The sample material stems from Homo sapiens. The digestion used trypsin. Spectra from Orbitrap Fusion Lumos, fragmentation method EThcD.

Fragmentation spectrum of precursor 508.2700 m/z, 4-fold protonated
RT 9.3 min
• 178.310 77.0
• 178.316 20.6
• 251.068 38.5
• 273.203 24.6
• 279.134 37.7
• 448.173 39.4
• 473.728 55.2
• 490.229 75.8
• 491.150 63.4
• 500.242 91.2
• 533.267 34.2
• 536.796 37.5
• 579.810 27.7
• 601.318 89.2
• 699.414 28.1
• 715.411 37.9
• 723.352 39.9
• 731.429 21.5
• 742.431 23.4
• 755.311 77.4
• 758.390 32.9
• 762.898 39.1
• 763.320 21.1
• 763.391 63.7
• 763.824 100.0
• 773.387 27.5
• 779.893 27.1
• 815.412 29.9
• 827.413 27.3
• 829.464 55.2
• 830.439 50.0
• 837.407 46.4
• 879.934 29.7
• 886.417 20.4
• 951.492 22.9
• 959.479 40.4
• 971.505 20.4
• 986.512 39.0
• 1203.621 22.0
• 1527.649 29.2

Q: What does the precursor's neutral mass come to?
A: 2029.051 Da, the result of (m/z minus 1.00728) times 4.

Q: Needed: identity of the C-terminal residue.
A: Lysine, i.e. K.

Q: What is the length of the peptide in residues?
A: The peptide has 17 residues.

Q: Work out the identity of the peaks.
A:
- y6, 731.429
- z6, 715.411
- z7 +D, 830.439
- z8 +E, 959.479
- z15^2+, 879.934
- c2 +VR, 273.203
- c6, 742.431
- c7 +S, 829.464
- c9^2+ +DK, 536.796
- c10^2+ +E, 601.318
- c12^2+ +DE, 723.352
- c13^2+ +L, 779.893
- c14^2+ +D, 837.407

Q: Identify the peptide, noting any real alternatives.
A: VRRPSESDKEDELDKVK, probability 99%